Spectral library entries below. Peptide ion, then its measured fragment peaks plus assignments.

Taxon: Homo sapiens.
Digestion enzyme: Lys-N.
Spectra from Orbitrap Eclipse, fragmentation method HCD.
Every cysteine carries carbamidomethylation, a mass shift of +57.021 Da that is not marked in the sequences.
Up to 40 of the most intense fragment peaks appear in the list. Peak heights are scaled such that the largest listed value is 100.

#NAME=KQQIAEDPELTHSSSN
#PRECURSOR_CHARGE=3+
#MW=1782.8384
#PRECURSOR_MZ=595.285
124.6445 <14>
129.1021 <55>
133.0606 <60> [y1]
143.0252 <11>
199.1081 <15> [PE-CO internal]
215.5765 <14>
220.0937 <16> [y2]
227.1020 <25> [PE internal]
229.0216 <46>
229.0466 <13>
239.1143 <19> [TH internal]
261.9719 <19>
294.2428 <12>
468.7037 <20>
477.7126 <26> [y9-NH3++]
486.2276 <58> [y9++]
498.3067 <29> [b4]
531.2143 <22> [y5]
542.8749 <19>
551.8759 <23>
569.3444 <24> [b5]
605.2700 <13>
619.8132 <29>
632.2603 <30> [y6]
698.3796 <40> [b6]
712.3633 <16>
729.3169 <14>
745.3480 <36> [y7]
795.3875 <16> [b7-H2O]
813.4091 <100> [b7]
827.3101 <15>
839.3721 <18>
857.3726 <16> [y8-NH3]
874.3870 <20> [y8]
954.4289 <15> [y9-NH3]
971.4402 <28> [y9]
1324.2909 <15>
1414.7081 <13>
Estimated probability: 0.99

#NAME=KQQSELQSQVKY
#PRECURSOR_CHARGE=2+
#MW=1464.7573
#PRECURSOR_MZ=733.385
129.1017 <100>
129.1130 <7>
156.0716 <7>
202.6505 <5>
228.1698 <8> [VK internal]
229.0253 <21>
240.1353 <11> [b2-NH3]
255.2239 <7>
274.9635 <6>
285.6073 <5>
286.1017 <5>
310.1746 <33> [y2]
341.4964 <5>
409.2411 <10> [y3]
464.7425 <6>
591.8270 <7>
601.2920 <10> [b5]
624.3315 <9> [y5]
697.3516 <6> [b6-NH3]
714.3762 <9> [b6]
724.3788 <6> [p-H2O++]
724.8643 <12> [p-NH3++]
752.3762 <6>
842.4333 <10> [b7]
865.4638 <7> [y7]
912.4422 <6> [b8-NH3]
929.4645 <7> [b8]
987.4390 <6>
994.5276 <7> [y8]
1040.4940 <7> [b9-NH3]
1057.5199 <19> [b9]
1081.5496 <8> [y9]
1082.5280 <6>
1138.6118 <8>
1156.6012 <17> [b10]
1337.6514 <10> [y11]
Estimated probability: 0.99